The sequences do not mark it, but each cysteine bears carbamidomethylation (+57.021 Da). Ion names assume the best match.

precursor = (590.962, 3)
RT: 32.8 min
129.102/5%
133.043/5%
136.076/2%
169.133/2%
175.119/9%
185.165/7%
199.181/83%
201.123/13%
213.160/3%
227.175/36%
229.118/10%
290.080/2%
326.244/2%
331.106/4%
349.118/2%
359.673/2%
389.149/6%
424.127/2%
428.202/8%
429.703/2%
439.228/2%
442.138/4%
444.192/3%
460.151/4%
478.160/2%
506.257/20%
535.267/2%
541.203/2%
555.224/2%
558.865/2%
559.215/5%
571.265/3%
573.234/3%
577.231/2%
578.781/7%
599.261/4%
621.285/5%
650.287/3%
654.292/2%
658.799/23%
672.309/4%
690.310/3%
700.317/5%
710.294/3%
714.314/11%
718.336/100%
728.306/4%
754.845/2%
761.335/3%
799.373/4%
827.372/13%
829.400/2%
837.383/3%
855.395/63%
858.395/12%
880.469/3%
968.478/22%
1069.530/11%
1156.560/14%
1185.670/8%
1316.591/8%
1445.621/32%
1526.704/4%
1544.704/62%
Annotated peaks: imm C(cam) (133.04), y1 (175.12), int(IV-CO) (185.17), a2 (199.18), int(VE-CO) (201.12), int(IV) (213.16), b2 (227.18), int(VE) (229.12), int(EC) (290.08), b3 (326.24), int(CST-H2O) (331.11), int(CST) (349.12), y6(2+) (359.67), int(VEC) (389.15), y7(2+) (428.20), int(STIH) (439.23), int(ECST) (478.16), y4 (506.26), y9(2+) (535.27), y10(2+) (578.78), y5 (621.29), y11-NH3(2+) (650.29), y11(2+) (658.80), y12-H2O(2+) (714.31), y6 (718.34), y14(2+) (829.40), y7-H2O (837.38), y7 (855.40), y8 (968.48), y9 (1069.53), y10 (1156.56), y11 (1316.59), y12 (1445.62), y13-H2O (1526.70), y13 (1544.70)
Candidate: LIVECSTIHPDTTER
Posterior probability: 99%
Modifications: only the fixed ones; Formula: C74H123N21O27S; Calculated mass: 1769.8618 Da; Explained intensity: 84%; Cleavages seen: 12 of 14; Protein match: Uncharacterized protein (SMACR_00871, A0A8S9A7H8); Protein positions: 95-109; Protein's organism: Sordaria macrospora

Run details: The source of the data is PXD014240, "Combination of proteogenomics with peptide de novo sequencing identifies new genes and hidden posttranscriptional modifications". Sampled organism(s): Sordaria macrospora. Sample conditions: strain: R19027 (wild type); genotype: wild type; genome: PRJNA391581; material: mycelium; time: 7 days; medium: BMM liquid medium; method: trypsin digestion, pH 8. The peptides result from digestion with trypsin.